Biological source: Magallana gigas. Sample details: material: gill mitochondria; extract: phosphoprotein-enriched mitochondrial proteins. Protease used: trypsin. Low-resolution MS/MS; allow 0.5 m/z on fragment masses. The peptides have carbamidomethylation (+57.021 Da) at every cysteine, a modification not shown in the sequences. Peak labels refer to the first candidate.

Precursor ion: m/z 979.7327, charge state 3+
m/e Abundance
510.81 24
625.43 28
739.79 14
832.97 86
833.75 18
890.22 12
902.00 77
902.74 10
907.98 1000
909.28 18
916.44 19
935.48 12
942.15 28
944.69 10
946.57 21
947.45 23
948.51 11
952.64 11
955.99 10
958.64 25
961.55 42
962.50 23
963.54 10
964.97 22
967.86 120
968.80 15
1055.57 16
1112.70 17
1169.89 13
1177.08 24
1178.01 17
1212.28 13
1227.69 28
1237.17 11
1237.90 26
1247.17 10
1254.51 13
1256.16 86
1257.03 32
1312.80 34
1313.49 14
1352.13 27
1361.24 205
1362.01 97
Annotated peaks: y9++ (510.81), y11++ +ND (625.43), y16++ (832.97), y18++ +ND (947.45), y22++ (1177.08), y23++ +T (1227.69), y24++ +G (1256.16), y25++ +I (1312.80), y26++ +P (1361.24), y26+++ (907.98), y26-H2O++ (1352.13)
Proposed peptides:
1) NTPIGTENSENDGEGGDNDDEETGRGEK picked at isotope +1 (65%)
2) N[+0.9840]TPIGTENSENDGEGGDNDDEETGRGEK (15%)
3) NTPIGTEN[+0.9840]SENDGEGGDNDDEETGRGEK (5%)
Precursor neutral mass: 2936.176 Da (M+1 peak)